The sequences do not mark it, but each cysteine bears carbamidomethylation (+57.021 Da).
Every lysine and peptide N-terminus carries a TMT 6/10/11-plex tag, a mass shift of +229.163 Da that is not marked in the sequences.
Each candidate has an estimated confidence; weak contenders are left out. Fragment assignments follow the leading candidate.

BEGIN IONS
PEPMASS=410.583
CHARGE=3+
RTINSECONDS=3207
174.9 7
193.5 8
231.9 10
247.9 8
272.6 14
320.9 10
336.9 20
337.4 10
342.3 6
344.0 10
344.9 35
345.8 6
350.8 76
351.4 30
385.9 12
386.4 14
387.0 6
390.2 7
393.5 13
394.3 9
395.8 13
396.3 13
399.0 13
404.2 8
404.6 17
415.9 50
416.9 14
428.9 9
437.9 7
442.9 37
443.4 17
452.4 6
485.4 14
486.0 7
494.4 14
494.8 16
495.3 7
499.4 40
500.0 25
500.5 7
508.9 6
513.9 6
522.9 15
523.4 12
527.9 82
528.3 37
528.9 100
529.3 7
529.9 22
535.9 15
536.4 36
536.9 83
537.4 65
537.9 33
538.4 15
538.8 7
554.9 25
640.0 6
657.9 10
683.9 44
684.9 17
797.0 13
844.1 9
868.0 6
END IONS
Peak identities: y1+ (174.9), y2+ (231.9), y3+ (344.9), y4+ (415.9), y5+ (528.9), y7+ (844.1), b1+ (385.9), b1++ (193.5), b3++ (350.8), b5++ (442.9), b6++ (499.4), b7++ (527.9), precursor-H2O+++ (404.6), y4+ M+1 (416.9)
Plausible peptides:
1) RWELALGR, highly likely, 95%
Formula: C53[13C]4H93N16[15N]O13
Calculated mass: 1228.7243 Da
Matched intensity: 38%
Bonds covered: 6 of 7
Precursor neutral mass: 1228.727 Da
Termini: one end was not made by the enzyme

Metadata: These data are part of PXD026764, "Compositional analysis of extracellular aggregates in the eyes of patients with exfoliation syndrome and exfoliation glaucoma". Material from Homo sapiens was analysed. The peptides result from digestion with trypsin. MS instrument: Orbitrap Fusion | fragmentation: CID. The fragment scans are low resolution (about ±0.5 m/z).